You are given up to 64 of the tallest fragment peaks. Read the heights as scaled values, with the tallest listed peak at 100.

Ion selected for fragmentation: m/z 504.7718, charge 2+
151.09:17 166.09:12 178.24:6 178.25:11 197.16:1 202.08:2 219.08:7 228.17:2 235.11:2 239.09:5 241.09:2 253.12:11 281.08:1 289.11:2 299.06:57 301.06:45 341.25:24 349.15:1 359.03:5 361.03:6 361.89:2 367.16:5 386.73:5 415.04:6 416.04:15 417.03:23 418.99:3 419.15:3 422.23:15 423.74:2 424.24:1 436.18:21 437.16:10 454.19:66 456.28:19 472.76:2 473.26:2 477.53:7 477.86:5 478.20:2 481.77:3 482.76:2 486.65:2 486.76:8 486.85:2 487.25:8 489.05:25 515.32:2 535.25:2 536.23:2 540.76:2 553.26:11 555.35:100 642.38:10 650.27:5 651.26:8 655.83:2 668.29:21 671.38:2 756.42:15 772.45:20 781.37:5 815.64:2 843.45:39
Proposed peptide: KVLDVSNSF
Confidence: 99%
Close rivals: none in contention
Modified residues: none; Chemical formula: C45H73N11O15; Matched intensity: 56%; Measured neutral mass: 1007.529 Da; Order not shown by the fragments: K1-V2
Fragment ions: 166.09 [y1] | 253.12 [y2] | 367.16 [y3] | 454.19 [y4] | 553.26 [y5] | 668.29 [y6] | 781.37 [y7] | 228.17 [b2] | 341.25 [b3] | 456.28 [b4] | 555.35 [b5] | 642.38 [b6] | 756.42 [b7] | 843.45 [b8] | 422.23 [b8^2+] | 235.11 [y2-H2O] | 349.15 [y3-H2O] | 436.18 [y4-H2O] | 437.16 [y4-NH3] | 535.25 [y5-H2O] | 536.23 [y5-NH3] | 650.27 [y6-H2O] | 651.26 [y6-NH3] | 202.08 [internal SN] | 289.11 [internal SNS]

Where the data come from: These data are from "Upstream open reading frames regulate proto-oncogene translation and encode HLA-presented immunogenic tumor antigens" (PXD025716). The sample material stems from Homo sapiens. Conditions of this sample: material: CD34-enriched hematopoietic progenitor cells from mobilized blood; clinical group: benign (no hematological malignancy); extract: HLA class I peptides (W6/32 immunoaffinity); method: nano-LC-MS/MS, Orbitrap Fusion Lumos, CID, positive. Prep note: protease digestion skipped. For these spectra the fragmentation method was CID.